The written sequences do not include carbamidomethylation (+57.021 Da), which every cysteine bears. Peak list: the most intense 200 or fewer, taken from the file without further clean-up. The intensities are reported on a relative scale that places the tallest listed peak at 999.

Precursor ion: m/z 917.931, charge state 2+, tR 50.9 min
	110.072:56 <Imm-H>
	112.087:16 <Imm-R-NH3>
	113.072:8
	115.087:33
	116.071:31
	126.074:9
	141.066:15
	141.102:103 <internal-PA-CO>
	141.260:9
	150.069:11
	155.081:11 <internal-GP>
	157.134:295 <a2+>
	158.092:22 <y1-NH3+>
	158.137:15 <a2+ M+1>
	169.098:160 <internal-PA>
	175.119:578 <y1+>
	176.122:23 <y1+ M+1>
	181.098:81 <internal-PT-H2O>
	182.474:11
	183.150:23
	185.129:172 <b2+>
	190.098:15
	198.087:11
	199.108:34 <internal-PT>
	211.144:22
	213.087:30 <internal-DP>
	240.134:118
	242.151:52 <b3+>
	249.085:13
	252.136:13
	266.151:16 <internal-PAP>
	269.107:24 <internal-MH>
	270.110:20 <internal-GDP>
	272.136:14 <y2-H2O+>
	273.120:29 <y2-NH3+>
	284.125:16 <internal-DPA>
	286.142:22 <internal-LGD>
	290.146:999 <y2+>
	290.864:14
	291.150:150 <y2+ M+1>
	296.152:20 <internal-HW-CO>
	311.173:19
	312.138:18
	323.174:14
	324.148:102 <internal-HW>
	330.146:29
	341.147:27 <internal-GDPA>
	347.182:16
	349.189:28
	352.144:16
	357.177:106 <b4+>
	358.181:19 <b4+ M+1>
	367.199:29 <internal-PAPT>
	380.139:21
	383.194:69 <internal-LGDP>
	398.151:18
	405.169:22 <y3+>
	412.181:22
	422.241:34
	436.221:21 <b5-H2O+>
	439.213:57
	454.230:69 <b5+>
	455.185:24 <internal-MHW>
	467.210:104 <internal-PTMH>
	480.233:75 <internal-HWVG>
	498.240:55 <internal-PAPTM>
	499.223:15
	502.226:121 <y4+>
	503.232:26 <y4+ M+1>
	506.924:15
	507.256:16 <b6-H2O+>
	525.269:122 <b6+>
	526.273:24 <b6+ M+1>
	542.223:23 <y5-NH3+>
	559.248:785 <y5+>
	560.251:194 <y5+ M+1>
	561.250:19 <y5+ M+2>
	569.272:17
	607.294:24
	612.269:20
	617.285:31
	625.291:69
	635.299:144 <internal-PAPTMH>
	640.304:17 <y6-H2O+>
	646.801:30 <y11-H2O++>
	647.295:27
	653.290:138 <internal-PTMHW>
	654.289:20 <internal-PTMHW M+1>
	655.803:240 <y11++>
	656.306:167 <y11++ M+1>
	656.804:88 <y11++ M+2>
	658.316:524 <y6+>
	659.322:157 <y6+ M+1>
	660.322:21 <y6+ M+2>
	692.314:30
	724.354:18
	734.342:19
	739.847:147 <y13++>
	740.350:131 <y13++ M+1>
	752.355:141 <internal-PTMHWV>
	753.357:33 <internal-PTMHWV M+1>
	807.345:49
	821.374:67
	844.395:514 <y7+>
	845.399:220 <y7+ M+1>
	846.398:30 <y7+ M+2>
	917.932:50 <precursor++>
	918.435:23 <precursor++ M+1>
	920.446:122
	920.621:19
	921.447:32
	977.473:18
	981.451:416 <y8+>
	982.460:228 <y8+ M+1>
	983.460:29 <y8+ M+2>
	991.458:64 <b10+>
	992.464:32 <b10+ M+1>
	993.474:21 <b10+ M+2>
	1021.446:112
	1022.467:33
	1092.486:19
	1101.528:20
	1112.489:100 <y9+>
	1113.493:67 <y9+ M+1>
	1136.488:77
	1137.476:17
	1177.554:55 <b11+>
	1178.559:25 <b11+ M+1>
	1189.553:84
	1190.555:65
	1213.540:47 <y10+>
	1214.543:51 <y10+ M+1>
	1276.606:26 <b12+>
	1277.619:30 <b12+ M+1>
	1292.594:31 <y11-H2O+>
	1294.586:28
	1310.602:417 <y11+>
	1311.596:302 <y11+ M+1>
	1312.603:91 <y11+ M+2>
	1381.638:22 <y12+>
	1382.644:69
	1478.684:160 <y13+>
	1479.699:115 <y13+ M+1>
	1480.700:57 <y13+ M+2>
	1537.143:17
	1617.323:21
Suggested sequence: ALGDPAPTMHWVGPDDR
P(correct): 99%
Close rivals: n/a
Calculated mass: 1833.8468 Da | Share of listed intensity explained: 85% | Cleavages seen: 15 of 16 | Protein match: Leucine-rich repeat and fibronectin type-III domain-containing protein 4 (LRFN4, Q6PJG9) | Location: 304-320 | Taxon: Homo sapiens | Observed mass: 1833.847 Da

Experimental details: Origin (species): Homo sapiens. Digestion protease: trypsin. Frag. method: HCD.